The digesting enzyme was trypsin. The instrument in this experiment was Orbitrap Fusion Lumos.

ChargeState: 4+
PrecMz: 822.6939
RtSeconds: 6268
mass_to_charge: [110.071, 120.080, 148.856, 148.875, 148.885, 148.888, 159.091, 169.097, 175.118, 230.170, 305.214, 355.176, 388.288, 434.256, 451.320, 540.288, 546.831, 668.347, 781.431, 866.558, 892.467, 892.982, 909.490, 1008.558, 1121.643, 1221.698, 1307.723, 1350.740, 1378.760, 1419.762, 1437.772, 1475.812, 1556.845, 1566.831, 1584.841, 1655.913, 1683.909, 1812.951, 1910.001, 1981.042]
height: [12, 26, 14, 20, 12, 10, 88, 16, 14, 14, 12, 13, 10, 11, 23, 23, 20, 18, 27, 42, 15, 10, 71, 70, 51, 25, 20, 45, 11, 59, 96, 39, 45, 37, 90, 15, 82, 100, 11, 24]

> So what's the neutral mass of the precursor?
Result 3286.746 Da; calc: (m/z − 1.00728) × 4.

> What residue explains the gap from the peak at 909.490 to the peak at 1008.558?
Gap: 99.068 | Match: valine (V) | Residue mass: 99.068

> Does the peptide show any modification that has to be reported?
Yes - a TMTpro tag on the N-terminus and a TMTpro tag on K2.

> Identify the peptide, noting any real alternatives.
(tmtpro)-EK(tmtpro)PEEESFVEPAWLVQLQHVER, probability 99%

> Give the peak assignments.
{"110.071": "imm. H", "120.080": "imm. F", "159.091": "imm. W", "169.097": "internal PA", "175.118": "y1", "305.214": "cleaved tag", "355.176": "internal PAW", "434.256": "b1", "540.288": "y4", "546.831": "b4(2+)", "668.347": "y5", "781.431": "y6", "866.558": "b2", "892.467": "y7-17", "909.490": "y7", "1008.558": "y8", "1121.643": "y9", "1221.698": "b5", "1307.723": "y10", "1350.740": "b6", "1378.760": "y11", "1419.762": "b7-18", "1437.772": "b7", "1475.812": "y12", "1556.845": "a8", "1566.831": "b8-18", "1584.841": "b8", "1655.913": "a9", "1683.909": "b9", "1812.951": "b10", "1910.001": "b11", "1981.042": "b12"}

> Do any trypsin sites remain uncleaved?
Missed sites: 0.

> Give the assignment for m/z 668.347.
m/z 668.347: y5, the last 5 residues (QHVER), charge 1+.